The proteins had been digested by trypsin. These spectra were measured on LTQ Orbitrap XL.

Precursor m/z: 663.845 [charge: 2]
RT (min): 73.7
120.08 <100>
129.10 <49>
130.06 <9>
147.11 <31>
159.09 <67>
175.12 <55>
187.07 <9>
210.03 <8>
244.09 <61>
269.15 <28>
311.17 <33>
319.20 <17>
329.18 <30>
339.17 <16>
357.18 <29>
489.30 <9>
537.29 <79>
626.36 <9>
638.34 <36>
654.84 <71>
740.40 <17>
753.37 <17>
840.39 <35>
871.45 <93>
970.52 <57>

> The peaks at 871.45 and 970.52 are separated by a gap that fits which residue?
The distance between the peaks is 99.07, which fits the residue mass of valine (V), 99.07.

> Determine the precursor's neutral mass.
Multiplying (m/z − 1.00728) by 2 gives a neutral mass of 1325.675 Da.

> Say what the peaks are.
y1 +K = 147.11, y3 +TA = 319.20, y5 +GI = 489.30, y6 +H = 626.36, y7 +N = 740.40, y8 +M = 871.45, y9 +V = 970.52, b2 +EG = 187.07, b3 +G = 244.09, b4 +L = 357.18, y1-18 = 129.10, b4-18 = 339.17, a4 = 329.18, prec-18^2 = 654.84

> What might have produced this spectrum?
1) EGGLVMNHGITAK	firm, 99%

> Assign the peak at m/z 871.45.
For m/z 871.45, the assignment is y8: the last 8 residues (MNHGITAK), charge 1+.

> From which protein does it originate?
Probable fatty acid methyltransferase (P31049), residues 257 to 269; it is shared, with other genes numbering 25.

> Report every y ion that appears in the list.
y1, y3, y5, y6, y7, y8 and y9.